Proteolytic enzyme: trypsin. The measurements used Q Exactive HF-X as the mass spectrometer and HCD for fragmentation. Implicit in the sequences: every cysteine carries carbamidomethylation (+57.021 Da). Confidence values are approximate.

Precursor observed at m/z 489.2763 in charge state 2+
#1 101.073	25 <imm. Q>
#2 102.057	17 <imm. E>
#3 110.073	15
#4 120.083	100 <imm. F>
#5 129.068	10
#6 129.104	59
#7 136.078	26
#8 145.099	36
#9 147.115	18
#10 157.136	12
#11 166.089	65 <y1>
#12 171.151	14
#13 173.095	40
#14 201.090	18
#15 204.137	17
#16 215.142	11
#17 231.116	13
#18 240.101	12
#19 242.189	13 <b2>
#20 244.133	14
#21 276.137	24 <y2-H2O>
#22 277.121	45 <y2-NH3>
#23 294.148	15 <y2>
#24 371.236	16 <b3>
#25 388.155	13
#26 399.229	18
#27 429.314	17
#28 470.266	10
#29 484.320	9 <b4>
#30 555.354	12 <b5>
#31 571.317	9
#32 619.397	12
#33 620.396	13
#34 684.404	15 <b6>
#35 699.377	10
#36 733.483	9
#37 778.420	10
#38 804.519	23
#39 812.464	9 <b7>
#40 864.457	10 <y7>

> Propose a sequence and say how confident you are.
IKELAEQF
Conf.: secure, 99%
Next best: none

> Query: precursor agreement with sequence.
Since the calculated m/z is 489.2687, the error works out to +15.4 ppm.

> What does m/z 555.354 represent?
m/z 555.354 is labelled b5, which refers to the first 5 residues (IKELA), charge 1+.

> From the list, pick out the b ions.
b2, b3, b4, b5, b6 and b7.